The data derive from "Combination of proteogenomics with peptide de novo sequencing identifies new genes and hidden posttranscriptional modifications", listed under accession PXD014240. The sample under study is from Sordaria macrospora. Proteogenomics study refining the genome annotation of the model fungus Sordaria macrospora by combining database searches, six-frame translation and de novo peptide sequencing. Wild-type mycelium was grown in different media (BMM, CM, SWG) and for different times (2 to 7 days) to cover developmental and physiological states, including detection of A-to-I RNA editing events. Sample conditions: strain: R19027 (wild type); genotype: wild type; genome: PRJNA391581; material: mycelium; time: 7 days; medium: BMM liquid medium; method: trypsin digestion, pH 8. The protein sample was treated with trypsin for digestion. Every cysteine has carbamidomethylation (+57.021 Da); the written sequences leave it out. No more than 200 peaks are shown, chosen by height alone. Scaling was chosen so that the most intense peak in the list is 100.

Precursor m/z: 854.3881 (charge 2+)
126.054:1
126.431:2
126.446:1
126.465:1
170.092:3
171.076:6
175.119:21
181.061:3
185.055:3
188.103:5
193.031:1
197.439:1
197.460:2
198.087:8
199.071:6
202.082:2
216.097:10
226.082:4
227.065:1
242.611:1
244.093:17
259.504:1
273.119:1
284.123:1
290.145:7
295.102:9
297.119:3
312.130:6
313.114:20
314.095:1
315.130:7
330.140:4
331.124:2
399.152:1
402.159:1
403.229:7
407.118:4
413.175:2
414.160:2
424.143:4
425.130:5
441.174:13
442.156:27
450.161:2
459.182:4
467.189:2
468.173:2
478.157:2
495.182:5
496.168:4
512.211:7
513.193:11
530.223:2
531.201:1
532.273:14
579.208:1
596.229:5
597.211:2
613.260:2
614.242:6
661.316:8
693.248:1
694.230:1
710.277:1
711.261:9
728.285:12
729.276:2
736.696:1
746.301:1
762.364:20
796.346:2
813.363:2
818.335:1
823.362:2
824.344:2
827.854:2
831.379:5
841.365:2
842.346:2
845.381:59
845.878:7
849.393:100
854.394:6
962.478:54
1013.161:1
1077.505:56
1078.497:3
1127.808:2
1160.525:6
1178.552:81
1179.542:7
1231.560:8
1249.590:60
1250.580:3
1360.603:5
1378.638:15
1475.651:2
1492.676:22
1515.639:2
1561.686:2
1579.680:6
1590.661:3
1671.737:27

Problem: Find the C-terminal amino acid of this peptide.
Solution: Arginine, i.e. R.

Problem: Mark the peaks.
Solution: 849.393 = y7, 1178.552 = y10, 1249.590 = y11, 845.381 = prec-H2O^2, 1077.505 = y9, 962.478 = y8, 442.156 = b4-NH3, 1492.676 = y13, 175.119 = y1, 313.114 = b3-NH3, 762.364 = y6, 244.093 = internal NE, 1378.638 = y12, 532.273 = y4, 441.174 = b4-H2O, 728.285 = b7-H2O, 513.193 = b5-NH3, 216.097 = b2, 661.316 = y5, 198.087 = b2-H2O, 512.211 = b5-H2O, 403.229 = y3, 290.145 = y2, 315.130 = internal NEA, 845.878 = prec-H2O^2 13C, 614.242 = b6-NH3, 199.071 = b2-NH3, 312.130 = b3-H2O, 831.379 = y7-H2O, 188.103 = a2, 459.182 = b4, 330.140 = b3, 226.082 = internal NE-H2O, 297.119 = internal NEA-H2O, 530.223 = b5, 1475.651 = y13-NH3, 331.124 = internal SNE, 1561.686 = y14-H2O, 202.082 = internal SN, 841.365 = b8-H2O, 1515.639 = b14-H2O, 613.260 = b6-H2O, 842.346 = b8-NH3, 746.301 = b7, 402.159 = internal SNEA, 273.119 = y2-NH3

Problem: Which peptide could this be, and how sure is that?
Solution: QSNEATDISTEEIDR (very strong)